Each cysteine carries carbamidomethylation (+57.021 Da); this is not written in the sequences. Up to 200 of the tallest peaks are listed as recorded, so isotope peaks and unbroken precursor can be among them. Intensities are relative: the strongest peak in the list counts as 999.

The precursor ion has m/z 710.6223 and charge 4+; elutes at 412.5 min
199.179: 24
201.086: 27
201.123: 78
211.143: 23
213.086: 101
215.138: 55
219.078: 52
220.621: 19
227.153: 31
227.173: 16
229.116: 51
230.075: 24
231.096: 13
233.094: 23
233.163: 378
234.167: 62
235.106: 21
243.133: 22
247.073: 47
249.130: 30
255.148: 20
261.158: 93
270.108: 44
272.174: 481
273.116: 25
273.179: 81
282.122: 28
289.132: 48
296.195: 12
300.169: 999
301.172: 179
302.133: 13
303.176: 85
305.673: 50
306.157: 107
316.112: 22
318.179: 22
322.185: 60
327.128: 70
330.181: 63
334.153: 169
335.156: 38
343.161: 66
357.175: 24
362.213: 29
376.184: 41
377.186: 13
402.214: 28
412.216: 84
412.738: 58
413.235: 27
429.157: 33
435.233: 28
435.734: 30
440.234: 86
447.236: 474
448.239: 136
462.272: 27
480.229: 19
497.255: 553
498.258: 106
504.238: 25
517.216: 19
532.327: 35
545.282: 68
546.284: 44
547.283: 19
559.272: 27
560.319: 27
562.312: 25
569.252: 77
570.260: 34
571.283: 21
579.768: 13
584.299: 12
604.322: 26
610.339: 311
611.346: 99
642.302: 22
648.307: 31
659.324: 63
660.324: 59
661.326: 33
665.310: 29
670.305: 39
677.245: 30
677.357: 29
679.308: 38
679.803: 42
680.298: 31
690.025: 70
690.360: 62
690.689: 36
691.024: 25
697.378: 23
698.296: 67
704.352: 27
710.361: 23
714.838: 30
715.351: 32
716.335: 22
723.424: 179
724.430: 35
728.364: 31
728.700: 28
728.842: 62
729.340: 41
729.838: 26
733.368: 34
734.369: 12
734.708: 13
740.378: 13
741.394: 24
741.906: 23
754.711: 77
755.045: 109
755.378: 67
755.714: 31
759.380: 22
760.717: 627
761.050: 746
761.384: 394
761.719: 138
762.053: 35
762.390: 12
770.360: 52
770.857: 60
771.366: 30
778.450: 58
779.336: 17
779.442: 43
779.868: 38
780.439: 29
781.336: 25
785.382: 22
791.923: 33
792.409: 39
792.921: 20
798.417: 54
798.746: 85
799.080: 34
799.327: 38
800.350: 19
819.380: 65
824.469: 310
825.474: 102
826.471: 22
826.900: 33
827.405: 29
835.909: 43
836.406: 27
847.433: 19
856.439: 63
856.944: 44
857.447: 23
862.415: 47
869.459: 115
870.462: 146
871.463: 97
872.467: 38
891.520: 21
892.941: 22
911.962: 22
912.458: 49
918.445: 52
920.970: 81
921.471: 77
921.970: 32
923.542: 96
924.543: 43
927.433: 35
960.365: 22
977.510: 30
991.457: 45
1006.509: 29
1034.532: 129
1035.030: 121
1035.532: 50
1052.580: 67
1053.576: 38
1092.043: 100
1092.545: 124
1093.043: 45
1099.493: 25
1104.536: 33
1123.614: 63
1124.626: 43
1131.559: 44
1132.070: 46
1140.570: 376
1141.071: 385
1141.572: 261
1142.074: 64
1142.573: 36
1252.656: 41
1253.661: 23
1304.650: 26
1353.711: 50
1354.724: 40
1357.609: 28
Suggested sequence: IWFIPDGGLEETKTEAEVTLLGHQR
Certainty: 0.99
Molecular formula: C128H199N33O40 | Calculated monoisotopic mass: 2838.4552 Da | Precursor error: +1.7 ppm | Share of listed intensity explained: 75% | Bonds covered: 20 of 24 | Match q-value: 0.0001 | Protein: Coronin (TRIADDRAFT_36434, B3S666) | Stretches of unproven order: I1-W2, T12-K13, Q24-R25
Fragment matches: 303.18 -> y2 | 440.23 -> y3 | 220.62 -> y3 2+ | 497.26 -> y4 | 249.13 -> y4 2+ | 610.34 -> y5 | 305.67 -> y5 2+ | 723.42 -> y6 | 362.21 -> y6 2+ | 824.47 -> y7 | 412.74 -> y7 2+ | 923.54 -> y8 | 462.27 -> y8 2+ | 1052.58 -> y9 | 1123.61 -> y10 | 562.31 -> y10 2+ | 1252.66 -> y11 | 1353.71 -> y12 | 677.36 -> y12 2+ | 791.92 -> y14 2+ | 856.44 -> y15 2+ | 920.97 -> y16 2+ | 977.51 -> y17 2+ | 1034.53 -> y19 2+ | 690.03 -> y19 3+ | 1092.04 -> y20 2+ | 728.36 -> y20 3+ | 1140.57 -> y21 2+ | 760.72 -> y21 3+ | 798.42 -> y22 3+ | 847.43 -> y23 3+ | 300.17 -> b2 | 447.24 -> b3 | 560.32 -> b4 | 480.23 -> y4-NH3 | 911.96 -> y16-H2O 2+ | 912.46 -> y16-NH3 2+ | 1131.56 -> y21-H2O 2+ | 272.17 -> a2 | 532.33 -> a4 | 199.18 -> int(LL-CO) | 201.09 -> int(EA) | 201.12 -> int(VT) | 211.14 -> int(IP) | 213.09 -> int(PD) | 215.14 -> int(TL) | 227.17 -> int(LL) | 229.12 -> int(EV) | 230.08 -> int(DGG) | 231.10 -> int(ET) | 233.16 -> int(FI-CO) | 243.13 -> int(LE) | 261.16 -> int(FI) | 270.11 -> int(PDG) | 302.13 -> int(TEA) | 306.16 -> int(WF-CO) | 327.13 -> int(PDGG) | 334.15 -> int(WF) | 343.16 -> int(DGGL) | 357.18 -> int(GGLE) | 569.25 -> int(PDGGLE) | 234.17 -> int(FI-CO) M+1 | 273.18 -> a2 M+1 | 301.17 -> b2 M+1 | 335.16 -> int(WF) M+1 | 448.24 -> b3 M+1 | 498.26 -> y4 M+1 | 570.26 -> int(PDGGLE) M+1 | 611.35 -> y5 M+1 | 690.36 -> y19 3+ M+1 | 690.69 -> y19 3+ M+2 | 691.02 -> y19 3+ M+3 | 724.43 -> y6 M+1 | 728.70 -> y20 3+ M+1 | 761.05 -> y21 3+ M+1 | 761.38 -> y21 3+ M+2 | 761.72 -> y21 3+ M+3 | 798.75 -> y22 3+ M+1 | 799.08 -> y22 3+ M+2 | 825.47 -> y7 M+1 | 826.47 -> y7 M+2 | 856.94 -> y15 2+ M+1 | 857.45 -> y15 2+ M+2 | 921.47 -> y16 2+ M+1 | 921.97 -> y16 2+ M+2 | 924.54 -> y8 M+1 | 1035.03 -> y19 2+ M+1 | 1035.53 -> y19 2+ M+2 | 1053.58 -> y9 M+1 | 1092.55 -> y20 2+ M+1 | 1093.04 -> y20 2+ M+2 | 1124.63 -> y10 M+1 | 1132.07 -> y21-H2O 2+ M+1 | 1141.07 -> y21 2+ M+1 | 1141.57 -> y21 2+ M+2 | 1142.07 -> y21 2+ M+3 | 1253.66 -> y11 M+1 | 1354.72 -> y12 M+1

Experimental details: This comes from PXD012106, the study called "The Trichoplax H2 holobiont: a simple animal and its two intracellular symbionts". Source species: Trichoplax sp. H2. Sample details: material: whole animals. Digestion was done with trypsin. Setup: Q Exactive, HCD.